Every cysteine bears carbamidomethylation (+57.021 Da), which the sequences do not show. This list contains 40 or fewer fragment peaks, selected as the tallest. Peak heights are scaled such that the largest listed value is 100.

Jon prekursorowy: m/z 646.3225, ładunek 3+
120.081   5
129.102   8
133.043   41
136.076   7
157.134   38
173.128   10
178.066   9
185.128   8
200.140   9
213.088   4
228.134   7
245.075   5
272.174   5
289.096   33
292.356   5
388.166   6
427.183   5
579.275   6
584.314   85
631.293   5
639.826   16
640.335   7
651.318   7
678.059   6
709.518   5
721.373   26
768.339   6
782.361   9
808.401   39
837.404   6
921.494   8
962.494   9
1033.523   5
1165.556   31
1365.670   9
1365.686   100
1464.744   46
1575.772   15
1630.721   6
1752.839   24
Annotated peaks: {"y5": 584.314, "y13": 1464.744, "immonium C(cam)": 133.043, "y7": 808.401, "a2": 157.134, "int. CQ": 289.096, "y10": 1165.556, "y6": 721.373, "y15": 1752.839, "y11++": 639.826, "y14-NH3": 1575.772, "y12": 1365.670, "int. QV-CO": 200.140, "b2": 185.128, "y8": 921.494, "int. QV": 228.134, "int. CQV": 388.166, "int. DE": 245.075, "y2": 272.174}
Suggested sequence: ALCQVSLDELSHPTNPR
Assignment confidence: 99%
Lower-ranked matches: none in contention
PTMs: only the fixed ones
Elemental formula: C81H133N25O28S
Mass error: -0.8 ppm
Matched intensity: 66%
Cleavages seen: 10 of 16
Measured neutral mass: 1935.946 Da
Residues whose order the peaks leave open: A1-L2, C3-Q4, D8-E9, P13-N15, P16-R17

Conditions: The study covers Spodoptera frugiperda and Trichoplusia ni. The enzyme used for digestion was trypsin. Peaks come from MaxQuant's processed lists, in which most multiply charged fragments are given as 1+.